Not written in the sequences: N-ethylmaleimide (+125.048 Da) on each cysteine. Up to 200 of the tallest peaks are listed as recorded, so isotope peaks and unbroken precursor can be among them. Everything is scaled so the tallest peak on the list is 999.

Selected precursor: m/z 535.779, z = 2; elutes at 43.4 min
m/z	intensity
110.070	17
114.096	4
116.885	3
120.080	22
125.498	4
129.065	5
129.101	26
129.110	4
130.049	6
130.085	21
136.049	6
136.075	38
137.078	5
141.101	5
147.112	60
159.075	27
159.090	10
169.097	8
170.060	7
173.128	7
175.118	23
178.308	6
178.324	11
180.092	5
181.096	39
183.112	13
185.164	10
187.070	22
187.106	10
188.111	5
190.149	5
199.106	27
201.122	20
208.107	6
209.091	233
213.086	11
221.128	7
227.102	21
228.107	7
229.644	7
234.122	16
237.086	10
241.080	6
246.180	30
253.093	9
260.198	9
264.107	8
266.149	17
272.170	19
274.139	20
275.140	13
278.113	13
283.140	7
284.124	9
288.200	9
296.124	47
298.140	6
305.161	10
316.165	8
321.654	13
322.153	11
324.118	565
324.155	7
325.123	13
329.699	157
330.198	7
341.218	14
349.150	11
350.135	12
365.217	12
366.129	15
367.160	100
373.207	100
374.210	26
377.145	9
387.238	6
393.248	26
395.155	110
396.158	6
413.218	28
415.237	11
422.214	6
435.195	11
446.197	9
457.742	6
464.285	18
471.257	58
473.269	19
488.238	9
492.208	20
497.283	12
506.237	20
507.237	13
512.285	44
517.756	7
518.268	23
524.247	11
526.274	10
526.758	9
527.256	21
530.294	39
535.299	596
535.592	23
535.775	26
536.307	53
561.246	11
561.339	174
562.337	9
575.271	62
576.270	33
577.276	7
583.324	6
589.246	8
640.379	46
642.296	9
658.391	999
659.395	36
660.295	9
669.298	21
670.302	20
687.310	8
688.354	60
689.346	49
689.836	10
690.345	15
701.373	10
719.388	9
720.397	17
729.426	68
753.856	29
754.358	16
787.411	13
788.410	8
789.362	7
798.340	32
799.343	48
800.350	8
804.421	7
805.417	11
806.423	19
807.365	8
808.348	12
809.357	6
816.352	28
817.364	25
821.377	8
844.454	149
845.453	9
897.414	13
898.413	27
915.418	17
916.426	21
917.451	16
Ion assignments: 147.11 y1, 246.18 y2, 393.25 y3, 464.29 y4, 561.34 y5, 658.39 y6, 329.70 y6(2+), 729.43 y7, 365.22 y7(2+), 844.45 y8, 471.26 y9(2+), 227.10 b2, 129.10 y1-18, 130.09 y1-17, 209.09 b2-18, 324.12 b3-18, 395.16 b4-18, 492.21 b5-18, 660.30 b7-18, 807.37 b8-18, 199.11 a2, 535.78 prec(2+), 141.10 AP-28 internal, 159.08 DA-28 internal, 169.10 AP internal, 187.07 DA internal, 213.09 PD internal, 266.15 APP internal, 284.12 PDA internal, 316.17 PAF internal, 413.22 PPAF internal, 512.29 PPAFV internal, 120.08 imm(F), 228.11 b2 13C, 325.12 b3-18 13C, 330.20 y6(2+) 13C, 396.16 b4-18 13C, 562.34 y5 13C, 659.40 y6 13C, 845.45 y8 13C
Best candidate: EPDAPPAFVK
Probability correct: 0.99
Chemical formula: C50H75N11O15
Theoretical neutral mass: 1069.5444 Da
Precursor neutral mass: 1069.543 Da
Order taken from the database: none

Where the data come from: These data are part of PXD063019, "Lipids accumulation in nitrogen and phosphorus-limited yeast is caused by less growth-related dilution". The study's record names Yarrowia lipolytica and Rhodotorula toruloides. Cryomilled cells lysed in SDS, reduced, NEM-alkylated, methanol-chloroform precipitated, UPS2 spiked, LysC/trypsin digested, medium-pH reverse-phase fractionated into 24 fractions; label-free DDA on nLC-1200 with Orbitrap Fusion Lumos, 90-min gradient. Conditions of this sample: strain: IFO0880; material: cells; method: label-free data-dependent acquisition, Orbitrap Fusion Lumos. Protein cleavage by trypsin. Fragmentation by HCD.